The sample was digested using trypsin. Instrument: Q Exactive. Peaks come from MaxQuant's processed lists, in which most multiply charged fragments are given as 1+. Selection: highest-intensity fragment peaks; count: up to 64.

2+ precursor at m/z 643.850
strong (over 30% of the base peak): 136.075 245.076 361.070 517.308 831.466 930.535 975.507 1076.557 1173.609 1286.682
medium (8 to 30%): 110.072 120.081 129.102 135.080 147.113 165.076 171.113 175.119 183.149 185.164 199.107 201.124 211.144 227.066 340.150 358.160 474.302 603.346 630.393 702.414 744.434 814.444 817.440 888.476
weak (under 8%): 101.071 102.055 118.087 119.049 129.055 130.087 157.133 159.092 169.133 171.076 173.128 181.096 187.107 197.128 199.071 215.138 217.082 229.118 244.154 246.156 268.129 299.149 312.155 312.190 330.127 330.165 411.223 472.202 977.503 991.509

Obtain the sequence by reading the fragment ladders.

With a charge of 2+, the precursor at m/z 643.850 amounts to 1285.685 Da as a neutral molecule.

Here is the y series, read from the C-terminus and starting from water plus a proton (19.018):
y1 175.119: +156.101 = R
y 474.302: +299.183 = a gap consistent with L/I + W
y 603.346: +129.044 = E
y 702.414: +99.068 = V
y 817.440: +115.026 = D
y 888.476: +71.036 = A
y 975.507: +87.031 = S
y 1076.557: +101.050 = T
y 1173.609: +97.052 = P
From the end of the y ladder to the whole peptide (MH+): 113.08 = L/I

b ions in order from the N-terminus, measured from a proton (1.007):
b2 211.144: +210.137 = a gap consistent with L/I + P
b3 312.190: +101.046 = T

Combined: LPTSADVE[gap 299.183]R. These steps give only the mass of each gap. Leu and Ile weigh the same, so both are written L.

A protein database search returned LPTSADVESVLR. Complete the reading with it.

299.183 = SVL (calculated 299.185)
Peptide mass: 1285.688 Da (calculated).

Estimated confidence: 0.99
Assignments: 175.119 is y1, 474.302 is y4, 603.346 is y5, 702.414 is y6, 817.440 is y7, 888.476 is y8, 975.507 is y9, 1076.557 is y10, 1173.609 is y11, 211.144 is b2, 312.190 is b3, 183.149 is a2, 472.202 is int(PTSAD), 102.055 is imm. E